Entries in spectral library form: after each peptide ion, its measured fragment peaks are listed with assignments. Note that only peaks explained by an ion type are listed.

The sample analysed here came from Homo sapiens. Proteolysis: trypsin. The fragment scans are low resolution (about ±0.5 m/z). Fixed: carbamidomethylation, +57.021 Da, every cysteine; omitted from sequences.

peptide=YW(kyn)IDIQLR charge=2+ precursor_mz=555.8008
[354.16, 36%] "b2"
[355.22, 3%] "b2 iso1"
[416.24, 14%] "y3"
[417.26, 2%] "y3 iso1"
[467.37, 23%] "b3"
[529.23, 16%] "y4"
[546.89, 100%] "precursor-H2O^2+"
[564.28, 2%] "b4-H2O"
[644.38, 63%] "y5"
[645.42, 11%] "y5 iso1"
[695.19, 7%] "b5"
[696.19, 3%] "b5 iso1"
[757.36, 85%] "y6"
[758.53, 20%] "y6 iso1"
[806.42, 2%] "b6-NH3"
[936.60, 4%] "b7"
[947.61, 3%] "y7"
ID confidence: fairly high, 90%